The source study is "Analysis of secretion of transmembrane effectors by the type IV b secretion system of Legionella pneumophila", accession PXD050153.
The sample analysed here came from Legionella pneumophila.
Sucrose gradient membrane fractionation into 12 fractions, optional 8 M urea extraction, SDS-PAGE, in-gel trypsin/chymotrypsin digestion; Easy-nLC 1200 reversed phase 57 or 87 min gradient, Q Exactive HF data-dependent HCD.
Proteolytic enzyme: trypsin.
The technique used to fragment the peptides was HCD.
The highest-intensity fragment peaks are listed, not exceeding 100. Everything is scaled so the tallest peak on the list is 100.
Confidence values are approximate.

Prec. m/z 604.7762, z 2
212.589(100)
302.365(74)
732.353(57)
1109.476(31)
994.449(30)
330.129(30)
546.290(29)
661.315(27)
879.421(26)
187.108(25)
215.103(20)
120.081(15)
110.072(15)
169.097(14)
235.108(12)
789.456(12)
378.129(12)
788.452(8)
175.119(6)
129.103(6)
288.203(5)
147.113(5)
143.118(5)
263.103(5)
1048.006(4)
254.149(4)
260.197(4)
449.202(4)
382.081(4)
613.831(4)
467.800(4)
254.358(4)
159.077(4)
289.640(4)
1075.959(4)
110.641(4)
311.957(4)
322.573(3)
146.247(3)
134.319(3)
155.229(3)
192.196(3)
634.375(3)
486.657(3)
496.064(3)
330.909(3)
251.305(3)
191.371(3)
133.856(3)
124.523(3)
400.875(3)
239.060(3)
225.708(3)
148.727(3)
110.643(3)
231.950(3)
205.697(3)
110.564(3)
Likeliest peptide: VDDFADEELR (confidence 99%)
Chemical formula: C51H77N13O21; Matched intensity: 48%; Residues whose order the peaks leave open: none
Peak assignments: 175.12 -> y1; 288.20 -> y2; 546.29 -> y4; 661.32 -> y5; 732.35 -> y6; 879.42 -> y7; 994.45 -> y8; 1109.48 -> y9; 215.10 -> b2; 330.13 -> b3; 187.11 -> a2; 235.11 -> int DF-CO; 263.10 -> int DF; 378.13 -> int DDF; 120.08 -> imm. F